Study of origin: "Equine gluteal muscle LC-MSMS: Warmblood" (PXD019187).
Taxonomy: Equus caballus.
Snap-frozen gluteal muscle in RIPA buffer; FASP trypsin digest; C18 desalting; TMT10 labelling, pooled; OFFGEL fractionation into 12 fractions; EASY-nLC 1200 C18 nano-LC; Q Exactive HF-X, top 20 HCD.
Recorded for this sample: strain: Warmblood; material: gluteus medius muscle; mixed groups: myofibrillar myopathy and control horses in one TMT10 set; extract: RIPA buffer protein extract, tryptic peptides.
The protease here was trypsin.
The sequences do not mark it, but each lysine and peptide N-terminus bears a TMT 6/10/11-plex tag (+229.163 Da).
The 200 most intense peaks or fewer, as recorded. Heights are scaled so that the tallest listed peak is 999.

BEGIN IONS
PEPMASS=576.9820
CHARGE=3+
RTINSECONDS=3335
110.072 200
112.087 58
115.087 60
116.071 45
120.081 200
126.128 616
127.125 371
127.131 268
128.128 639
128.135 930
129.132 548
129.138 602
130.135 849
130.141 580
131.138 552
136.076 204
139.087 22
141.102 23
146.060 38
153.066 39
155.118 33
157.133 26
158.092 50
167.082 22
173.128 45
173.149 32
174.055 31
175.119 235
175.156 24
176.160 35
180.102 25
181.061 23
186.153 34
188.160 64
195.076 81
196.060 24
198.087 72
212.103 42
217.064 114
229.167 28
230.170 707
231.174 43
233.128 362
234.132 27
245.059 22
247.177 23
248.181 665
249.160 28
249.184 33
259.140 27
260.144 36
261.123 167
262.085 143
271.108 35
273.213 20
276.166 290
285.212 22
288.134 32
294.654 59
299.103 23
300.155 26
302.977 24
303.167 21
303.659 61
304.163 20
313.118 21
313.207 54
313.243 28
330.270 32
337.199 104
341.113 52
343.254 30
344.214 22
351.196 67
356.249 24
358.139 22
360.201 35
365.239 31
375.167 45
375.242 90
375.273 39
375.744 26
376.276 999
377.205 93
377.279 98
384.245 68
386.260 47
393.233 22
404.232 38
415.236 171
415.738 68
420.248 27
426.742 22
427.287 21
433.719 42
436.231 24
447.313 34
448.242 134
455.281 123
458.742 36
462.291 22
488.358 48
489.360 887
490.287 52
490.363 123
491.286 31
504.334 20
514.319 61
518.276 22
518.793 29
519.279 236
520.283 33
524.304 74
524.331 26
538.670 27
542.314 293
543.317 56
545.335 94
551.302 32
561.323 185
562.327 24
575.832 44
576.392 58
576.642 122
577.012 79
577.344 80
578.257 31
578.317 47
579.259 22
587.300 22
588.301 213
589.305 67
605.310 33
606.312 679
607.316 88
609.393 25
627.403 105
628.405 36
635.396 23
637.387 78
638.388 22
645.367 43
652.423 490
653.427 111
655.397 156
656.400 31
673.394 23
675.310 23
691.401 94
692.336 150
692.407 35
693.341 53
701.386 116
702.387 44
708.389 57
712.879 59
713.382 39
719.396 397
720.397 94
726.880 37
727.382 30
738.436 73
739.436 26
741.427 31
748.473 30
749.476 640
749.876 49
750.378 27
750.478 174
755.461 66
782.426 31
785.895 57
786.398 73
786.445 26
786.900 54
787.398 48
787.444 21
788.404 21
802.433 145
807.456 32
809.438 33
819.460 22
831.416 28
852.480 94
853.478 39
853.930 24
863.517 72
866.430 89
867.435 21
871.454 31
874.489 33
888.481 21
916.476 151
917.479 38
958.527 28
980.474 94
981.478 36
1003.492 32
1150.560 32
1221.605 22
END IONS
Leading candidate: M(ox)AASIM(ox)NPYIK - secure, 99%
Mods: oxidation on M1 and oxidation on M6; Calculated monoisotopic mass: 1727.9356 Da; Precursor mass error: -6.6 ppm; Explained intensity: 67%; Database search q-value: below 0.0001; From protein: ATP synthase peripheral stalk subunit OSCP, mitochondrial (ATP5PO, A0A9L0SXV8); Position in protein: 88-98; Species: Equus caballus; Observed mass: 1727.924 Da; Stretches of unproven order: none
Annotated peaks: 376.28 (y1); 489.36 (y2); 652.42 (y3); 749.48 (y4); 375.24 (y4++); 863.52 (y5); 404.23 (y8+++); 377.21 (b1); 448.24 (b2); 519.28 (b3); 606.31 (b4); 719.40 (b5); 866.43 (b6); 980.47 (b7); 635.40 (y3-NH3); 384.25 (b2-CH4SO); 455.28 (b3-CH4SO); 542.31 (b4-CH4SO); 588.30 (b4-H2O); 655.40 (b5-CH4SO); 701.39 (b5-H2O); 802.43 (b6-CH4SO); 916.48 (b7-CH4SO); 420.25 (a2); 578.32 (a4); 691.40 (a5); 212.10 (int. NP); 233.13 (int. IM(ox)-CO); 261.12 (int. IM(ox)); 262.09 (int. M(ox)N); 375.17 (int. IM(ox)N); 136.08 (immonium Y); 230.17 (tag ion); 126.13 (tag reporter); 127.13 (tag reporter); 127.13 (tag reporter); 128.13 (tag reporter); 128.14 (tag reporter); 129.13 (tag reporter); 129.14 (tag reporter); 130.14 (tag reporter); 130.14 (tag reporter); 131.14 (tag reporter); 231.17 (tag ion M+1); 234.13 (int. IM(ox)-CO M+1); 375.74 (y4++ M+1); 377.28 (y1 M+1); 490.36 (y2 M+1); 520.28 (b3 M+1); 543.32 (b4-CH4SO M+1); 589.31 (b4-H2O M+1); 607.32 (b4 M+1); 653.43 (y3 M+1); 656.40 (b5-CH4SO M+1); 692.41 (a5 M+1); 702.39 (b5-H2O M+1); 720.40 (b5 M+1); 750.48 (y4 M+1); 867.44 (b6 M+1); 917.48 (b7-CH4SO M+1); 981.48 (b7 M+1)